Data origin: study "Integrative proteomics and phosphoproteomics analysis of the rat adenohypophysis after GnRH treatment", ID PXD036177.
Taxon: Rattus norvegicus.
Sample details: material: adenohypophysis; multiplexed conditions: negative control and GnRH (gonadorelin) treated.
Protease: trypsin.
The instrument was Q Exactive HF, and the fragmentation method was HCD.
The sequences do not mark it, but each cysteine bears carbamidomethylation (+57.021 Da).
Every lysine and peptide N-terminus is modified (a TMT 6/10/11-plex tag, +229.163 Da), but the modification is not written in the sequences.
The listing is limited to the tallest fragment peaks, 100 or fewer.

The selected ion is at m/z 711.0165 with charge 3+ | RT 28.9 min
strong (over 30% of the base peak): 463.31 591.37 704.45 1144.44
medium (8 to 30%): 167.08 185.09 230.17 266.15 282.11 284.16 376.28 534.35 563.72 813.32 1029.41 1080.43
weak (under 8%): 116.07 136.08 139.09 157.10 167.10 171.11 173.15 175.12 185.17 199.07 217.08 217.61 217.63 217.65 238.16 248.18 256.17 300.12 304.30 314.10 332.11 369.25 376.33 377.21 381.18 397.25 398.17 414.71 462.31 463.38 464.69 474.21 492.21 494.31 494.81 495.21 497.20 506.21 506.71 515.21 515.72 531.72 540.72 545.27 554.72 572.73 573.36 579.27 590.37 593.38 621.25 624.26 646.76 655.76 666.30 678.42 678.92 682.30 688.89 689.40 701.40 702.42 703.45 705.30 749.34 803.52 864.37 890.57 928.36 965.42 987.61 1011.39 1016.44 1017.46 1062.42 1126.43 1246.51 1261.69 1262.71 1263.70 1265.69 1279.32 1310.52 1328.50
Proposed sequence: M(+15.99)SDSM(+15.99)DTDPSVLGASK
Probability correct: 99%
Modifications: oxidation on M1 and oxidation on M5
Chemical formula: C81[13C]8H149N19[15N]2O34S2
Mass error: +2.4 ppm
Intensity explained: 73%
Cleavages seen: 12 of 15
Source protein: Ras-related protein Rab-3B (Rab3b, Q63941)
Protein positions: 187-202
Stretches of unproven order: S2-D3, M5-D6, P9-S10
Ions assigned: {"y1": 376.28, "y2": 463.31, "y3": 534.35, "y4": 591.37, "y5": 704.45, "y6": 803.52, "y8": 987.61, "y8²⁺": 494.31, "b1": 377.21, "b3": 579.27, "b4": 666.30, "b6": 928.36, "b7": 1029.41, "b8": 1144.44, "b5-CH4SO": 749.34, "b6-CH4SO": 864.37, "b7-CH4SO": 965.42, "b8-CH4SO": 1080.43, "b8-H2O": 1126.43, "b10-H2O": 1310.52, "internal-PS-CO": 157.10, "internal-PS-H2O": 167.08, "internal-LG": 171.11, "internal-PS": 185.09, "internal-DT-H2O": 199.07, "internal-DT": 217.08, "internal-PSV-H2O": 266.15, "internal-DPS-H2O": 282.11, "internal-PSV": 284.16, "internal-DPS": 300.12, "internal-DTD-H2O": 314.10, "internal-DTD": 332.11, "internal-PSVL": 397.25, "tag ion": 230.17, "y8²⁺ isotope": 494.81}